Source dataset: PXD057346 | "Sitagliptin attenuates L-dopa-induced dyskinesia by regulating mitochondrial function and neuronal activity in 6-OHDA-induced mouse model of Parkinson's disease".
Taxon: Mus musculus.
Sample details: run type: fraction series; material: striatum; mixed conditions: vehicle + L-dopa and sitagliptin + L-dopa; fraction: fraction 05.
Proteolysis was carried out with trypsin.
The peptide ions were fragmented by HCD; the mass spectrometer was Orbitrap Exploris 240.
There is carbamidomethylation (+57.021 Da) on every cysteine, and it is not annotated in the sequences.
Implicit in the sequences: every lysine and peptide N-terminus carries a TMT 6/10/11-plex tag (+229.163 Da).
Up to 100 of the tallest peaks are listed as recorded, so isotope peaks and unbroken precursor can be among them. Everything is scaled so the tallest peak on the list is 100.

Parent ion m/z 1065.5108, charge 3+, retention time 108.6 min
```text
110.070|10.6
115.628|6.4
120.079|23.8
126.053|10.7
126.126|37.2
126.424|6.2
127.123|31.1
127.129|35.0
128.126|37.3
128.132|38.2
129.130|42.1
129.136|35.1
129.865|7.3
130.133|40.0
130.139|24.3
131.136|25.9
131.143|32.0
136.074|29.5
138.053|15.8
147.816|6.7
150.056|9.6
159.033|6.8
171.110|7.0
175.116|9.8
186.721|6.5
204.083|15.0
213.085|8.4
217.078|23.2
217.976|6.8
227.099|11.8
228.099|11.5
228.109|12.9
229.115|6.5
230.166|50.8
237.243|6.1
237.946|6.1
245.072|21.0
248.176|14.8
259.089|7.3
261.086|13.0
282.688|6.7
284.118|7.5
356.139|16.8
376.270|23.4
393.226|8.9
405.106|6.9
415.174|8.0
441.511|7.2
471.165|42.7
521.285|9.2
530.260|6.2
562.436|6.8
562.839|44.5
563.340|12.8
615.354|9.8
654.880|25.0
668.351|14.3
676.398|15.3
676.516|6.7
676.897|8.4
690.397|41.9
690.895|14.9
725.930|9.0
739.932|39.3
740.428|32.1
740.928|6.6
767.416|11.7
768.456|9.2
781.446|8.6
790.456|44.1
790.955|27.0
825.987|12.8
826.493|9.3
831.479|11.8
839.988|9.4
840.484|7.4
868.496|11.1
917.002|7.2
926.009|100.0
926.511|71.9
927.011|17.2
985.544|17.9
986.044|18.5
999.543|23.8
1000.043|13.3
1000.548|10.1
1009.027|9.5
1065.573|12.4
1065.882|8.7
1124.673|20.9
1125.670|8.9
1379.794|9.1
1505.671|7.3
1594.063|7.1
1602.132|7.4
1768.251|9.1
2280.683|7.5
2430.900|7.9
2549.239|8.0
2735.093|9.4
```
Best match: YGAFVKPSAVTVGDFPEEDYGLDEM (confidence 0.99)
Chemical formula: C140[13C]8H218N28[15N]2O46S
Precursor mass error: -14.6 ppm
Share of listed intensity explained: 75%
Protein match: Tubulin-folding cofactor B (Tbcb, Q9D1E6)
Protein positions: 220-244
Protein's organism: Mus musculus
Measured neutral mass: 3193.511 Da
Order not shown by the fragments: G2-A3, P7-S8, P16-E24
Labelled peaks: 120.079 = F immonium, 126.126 = reporter ion, 127.123 = reporter ion, 127.129 = reporter ion, 128.126 = reporter ion, 128.132 = reporter ion, 129.130 = reporter ion, 129.136 = reporter ion, 130.133 = reporter ion, 130.139 = reporter ion, 131.136 = reporter ion, 131.143 = reporter ion, 136.074 = Y immonium, 150.056 = y1, 171.110 = int. AV, 217.078 = int. ED-CO, 227.099 = int. PE, 229.115 = int. LD, 230.166 = cleaved tag, 245.072 = int. ED, 259.089 = int. EE, 261.086 = y2-H2O, 356.139 = int. PEE, 393.226 = b1, 415.174 = int. GLDE, 471.165 = int. PEED, 521.285 = b3, 562.839 = b6^2, 563.340 = b6^2+i, 654.880 = b8^2, 668.351 = b4, 690.397 = b9^2, 690.895 = b9^2+i, 739.932 = b10^2, 740.428 = b10^2+i, 740.928 = b10^2+2i, 767.416 = b5, 781.446 = b11-H2O^2, 790.456 = b11^2, 790.955 = b11^2+i, 831.479 = b12-NH3^2, 839.988 = b12^2, 840.484 = b12^2+i, 868.496 = b13^2, 917.002 = b14-H2O^2, 926.009 = b14^2, 926.511 = b14^2+i, 927.011 = b14^2+2i, 999.543 = b15^2, 1000.043 = b15^2+i, 1000.548 = b15^2+2i, 1124.673 = b6, 1125.670 = b6+i, 1379.794 = b9